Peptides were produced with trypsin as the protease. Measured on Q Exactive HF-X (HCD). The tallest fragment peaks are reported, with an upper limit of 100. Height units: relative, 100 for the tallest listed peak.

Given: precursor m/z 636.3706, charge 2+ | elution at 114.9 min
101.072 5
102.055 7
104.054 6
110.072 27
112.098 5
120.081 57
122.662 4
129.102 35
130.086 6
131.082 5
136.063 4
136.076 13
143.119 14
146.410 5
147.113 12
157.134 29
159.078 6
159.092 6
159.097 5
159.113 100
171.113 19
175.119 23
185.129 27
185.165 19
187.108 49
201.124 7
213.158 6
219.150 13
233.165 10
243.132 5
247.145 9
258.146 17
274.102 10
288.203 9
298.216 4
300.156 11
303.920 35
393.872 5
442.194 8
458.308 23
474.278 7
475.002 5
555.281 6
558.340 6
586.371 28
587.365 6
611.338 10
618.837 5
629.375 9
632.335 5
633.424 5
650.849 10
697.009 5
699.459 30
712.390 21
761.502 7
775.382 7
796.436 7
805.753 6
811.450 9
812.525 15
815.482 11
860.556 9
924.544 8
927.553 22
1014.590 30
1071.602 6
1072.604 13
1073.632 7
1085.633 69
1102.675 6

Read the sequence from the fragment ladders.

The precursor m/z of 636.3706 at charge 2+ translates to a neutral mass of 1270.727 Da.

y series | from C-terminus | start H2O + H+ (19.018):
y1 175.119: +156.101 = R
y2 288.203: +113.084 = L/I
y4 458.308: +170.105 = tentatively A + V, or G + L/I, order unknown
y5 586.371: +128.063 = Q
y6 699.459: +113.088 = L/I
y7 812.525: +113.066 = L/I
y8 927.553: +115.028 = D
y9 1014.590: +87.037 = S
y10 1085.633: +71.043 = A
Mass difference, last y ion to MH+: 186.10 = tentatively S + V, order unknown

b series (read from the N-terminus; start 1.007, a proton):
b2 187.108: +186.101 = tentatively S + V, order unknown
b3 258.146: +71.038 = A

These singly charged ions give only part of the sequence: {186.101}ASDLLQ{170.105}LR. Leu and Ile weigh the same, so both are written L.

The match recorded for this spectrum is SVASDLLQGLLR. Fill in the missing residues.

The gap of 186.101 is SV, calculated 186.100.
The gap of 170.105 is GL, calculated 170.106.
The whole peptide comes to 1270.725 Da, against 1270.727 measured.

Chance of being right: 99%
Peak assignments:
* 101.07 = imm. Q
* 131.08 = int(AS-CO)
* 143.12 = int(VA-CO)
* 159.08 = int(AS)
* 159.11 = a2
* 171.11 = int(VA)
* 175.12 = y1
* 187.11 = b2
* 258.15 = b3
* 274.10 = int(ASD)
* 288.20 = y2
* 442.19 = b5-H2O
* 458.31 = y4
* 555.28 = b6-H2O
* 586.37 = y5
* 699.46 = y6
* 812.53 = y7
* 927.55 = y8
* 1014.59 = y9
* 1085.63 = y10